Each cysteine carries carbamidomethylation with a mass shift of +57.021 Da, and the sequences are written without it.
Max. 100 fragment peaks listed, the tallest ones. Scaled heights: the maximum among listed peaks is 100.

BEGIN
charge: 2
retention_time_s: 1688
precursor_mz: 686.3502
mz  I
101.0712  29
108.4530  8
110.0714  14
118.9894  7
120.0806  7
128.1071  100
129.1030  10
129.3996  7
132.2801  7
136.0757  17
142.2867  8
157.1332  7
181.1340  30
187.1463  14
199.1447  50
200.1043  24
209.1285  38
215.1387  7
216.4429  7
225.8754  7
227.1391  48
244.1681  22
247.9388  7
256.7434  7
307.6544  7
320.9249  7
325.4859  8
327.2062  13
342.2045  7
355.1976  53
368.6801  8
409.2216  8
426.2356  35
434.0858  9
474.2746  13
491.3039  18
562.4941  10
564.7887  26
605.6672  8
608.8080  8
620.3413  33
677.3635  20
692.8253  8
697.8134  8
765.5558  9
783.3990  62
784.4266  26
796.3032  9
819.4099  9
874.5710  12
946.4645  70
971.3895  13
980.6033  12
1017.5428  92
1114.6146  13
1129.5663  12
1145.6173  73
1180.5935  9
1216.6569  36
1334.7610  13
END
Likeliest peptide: [Acetyl]-LAQAYYESTRK
Confidence: firm
Lower-ranked matches: none
PTMs: acetylation on the N-terminus; Formula: C61H94N16O20; Calculated mass: 1370.6830 Da; Bonds covered: 6 of 10; Organism: Homo sapiens; Neutral mass: 1370.686 Da; Order not shown by the fragments: E7-K11
Annotated peaks: a1 (128.1071); y7 (946.4645); y6 (783.3990); b3 (355.1976); a2 (199.1447); b2 (227.1391); b2-H2O (209.1285); b4 (426.2356); y5 (620.3413); imm Q (101.0712); AQ internal (200.1043); imm Y (136.0757); a3 (327.2062); y1-H2O (129.1030); y10(2+) (608.8080)

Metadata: Organism of origin: Homo sapiens. enzyme=trypsin. Which fragmentation method? HCD.